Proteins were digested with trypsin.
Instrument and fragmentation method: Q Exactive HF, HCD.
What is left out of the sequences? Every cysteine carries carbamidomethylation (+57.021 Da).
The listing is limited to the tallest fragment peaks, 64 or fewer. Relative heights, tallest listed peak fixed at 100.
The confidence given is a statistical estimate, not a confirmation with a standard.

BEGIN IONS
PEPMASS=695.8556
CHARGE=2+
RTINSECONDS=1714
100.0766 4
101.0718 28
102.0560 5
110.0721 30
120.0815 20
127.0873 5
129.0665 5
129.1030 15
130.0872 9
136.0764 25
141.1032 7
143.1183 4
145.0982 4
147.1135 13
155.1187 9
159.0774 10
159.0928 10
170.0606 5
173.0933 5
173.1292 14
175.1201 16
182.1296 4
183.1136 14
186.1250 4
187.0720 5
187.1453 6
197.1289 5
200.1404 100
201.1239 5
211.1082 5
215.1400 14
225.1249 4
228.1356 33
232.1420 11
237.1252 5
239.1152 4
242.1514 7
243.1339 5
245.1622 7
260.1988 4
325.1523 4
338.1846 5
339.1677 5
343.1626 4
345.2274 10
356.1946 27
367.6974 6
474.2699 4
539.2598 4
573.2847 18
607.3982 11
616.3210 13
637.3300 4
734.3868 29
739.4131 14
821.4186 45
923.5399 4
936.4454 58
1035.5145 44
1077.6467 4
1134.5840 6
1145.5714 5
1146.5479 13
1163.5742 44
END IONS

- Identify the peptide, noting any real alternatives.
  * NIQVDSPYEIGR (high)

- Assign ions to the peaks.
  {"101.0718": "immonium Q", "102.0560": "immonium E", "136.0764": "immonium Y", "175.1201": "y1", "200.1404": "a2", "211.1082": "b2-NH3", "215.1400": "internal EI-CO", "225.1249": "internal EI-H2O", "228.1356": "b2", "232.1420": "y2", "242.1514": "internal IQ", "243.1339": "internal EI", "338.1846": "b3-H2O", "339.1677": "b3-NH3", "343.1626": "internal QVD", "345.2274": "y3", "356.1946": "b3", "367.6974": "y6^2", "474.2699": "y4", "573.2847": "y10-H2O^2", "637.3300": "y5", "734.3868": "y6", "821.4186": "y7", "936.4454": "y8", "1035.5145": "y9", "1145.5714": "y10-H2O", "1146.5479": "y10-NH3", "1163.5742": "y10"}

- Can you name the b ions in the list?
  b2 and b3.